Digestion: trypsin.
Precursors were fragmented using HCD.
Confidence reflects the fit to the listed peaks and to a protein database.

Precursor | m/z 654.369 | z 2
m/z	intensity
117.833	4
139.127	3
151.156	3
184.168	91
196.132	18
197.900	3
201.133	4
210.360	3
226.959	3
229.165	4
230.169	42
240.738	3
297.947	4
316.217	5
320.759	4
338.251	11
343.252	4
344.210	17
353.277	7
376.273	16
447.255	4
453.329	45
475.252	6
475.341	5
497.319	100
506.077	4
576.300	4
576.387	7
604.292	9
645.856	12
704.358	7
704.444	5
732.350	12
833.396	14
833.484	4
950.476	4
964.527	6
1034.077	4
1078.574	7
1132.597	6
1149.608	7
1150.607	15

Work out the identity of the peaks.
376.273 = y1 +K(tmt), 475.341 = y2 +V, 576.387 = y3 +T, 704.444 = y4 +Q, 833.484 = y5 +E, 964.527 = y6 +M, 344.210 = b1 +(tmt)-N, 475.252 = b2 +M, 604.292 = b3 +E, 732.350 = b4 +Q, 833.396 = b5 +T, 316.217 = a1, 447.255 = a2, 576.300 = a3, 704.358 = a4, 645.856 = p-NH3(2+), 230.169 = intact tag

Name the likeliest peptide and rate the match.
(tmt)-NMEQTVK(tmt)
Confidence: 0.99

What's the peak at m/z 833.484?
m/z 833.484 is due to y5, that is, the last 5 residues (EQTVK), charge 1+.

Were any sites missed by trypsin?
Missed sites: 0.